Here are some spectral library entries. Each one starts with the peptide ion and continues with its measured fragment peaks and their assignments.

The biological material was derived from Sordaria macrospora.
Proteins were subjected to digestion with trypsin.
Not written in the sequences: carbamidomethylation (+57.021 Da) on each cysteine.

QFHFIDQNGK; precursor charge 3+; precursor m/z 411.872
86.095 100 immonium L/I
101.071 18 a1
110.071 44 immonium H
120.081 56 immonium F
129.102 37 y1-H2O
130.086 13 y1-NH3
136.076 16
147.113 15 y1
173.128 55
175.118 10
185.164 38
201.123 12
204.134 30 y2
231.113 11
233.165 11
258.123 14 b2-H2O
280.634 9 b4²⁺
285.133 16 int. FH
301.150 15 y3-NH3
314.665 35
318.177 27 y3
368.171 22
395.182 39 b3-H2O
396.166 94 b3-NH3
428.223 9 y4-H2O
429.208 46 y4-NH3
446.235 14 y4
509.198 15
511.260 10
513.271 9
515.240 28
542.250 15 b4-H2O
543.235 77 b4-NH3
560.259 58 b4
656.322 27 b5-NH3
674.347 23 y6
750.353 9
771.345 21 b6-NH3
820.396 47
825.374 17
Probability correct: 99%

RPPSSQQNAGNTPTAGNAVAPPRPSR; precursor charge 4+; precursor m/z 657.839
216.097 4 int. SQ
243.109 2 int. QN
254.161 3 b2
273.120 2 int. GNT
359.202 3 y3
438.244 2 b4
475.229 2 b9-NH3²⁺
594.332 2
625.337 2 a6
653.336 10 b6
687.373 5 y14-NH3²⁺
692.382 6 y6-NH3
696.383 8
709.404 3 y6
746.905 3
763.419 2 y7-NH3
781.392 11 b7
803.925 3
867.438 3 a8
867.952 2
895.435 18 b8
938.477 4 a9
966.478 16 b9
1023.497 16 b10
1121.626 10 y11
1137.549 7 b11
1138.526 4
1192.649 15 y12
1210.576 4
1221.567 5 b12-NH3
1238.566 4
1238.587 8 b12
1293.698 16 y13
1303.675 6
1390.751 100 y14
1491.800 8 y15
1645.846 10 y17-NH3
1662.870 18 y17
1830.924 2 y19-NH3
1847.927 3 y19
Probability correct: 99%

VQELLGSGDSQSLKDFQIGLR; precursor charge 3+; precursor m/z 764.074
175.119 12 y1
194.081 7
200.139 6 a2
211.107 27 b2-NH3
215.139 7 int. EL-CO
228.134 74 b2
243.134 11 int. EL
258.108 16 int. QE
340.150 7 b3-NH3
345.223 18 y3
354.165 8
357.176 60 b3
371.190 10 int. QEL
458.309 9 y4
470.259 15 b4
586.366 10 y5
733.434 42 y6
825.923 7 y15²⁺
826.426 18
845.929 6 y16-NH3²⁺
848.460 45 y7
854.935 60
902.471 7 y17-NH3²⁺
910.976 14 y17²⁺
911.477 51
967.512 7 y18²⁺
968.020 27
976.563 39 y8
1023.536 17 y19-NH3²⁺
1032.025 10
1032.541 48
1088.048 6
1089.634 25 y9
1176.672 39 y10
1305.727 6
1391.740 35
1563.811 13 y14
1689.847 10 y16-H2O
1707.862 100 y16
1708.836 9
Probability correct: 99%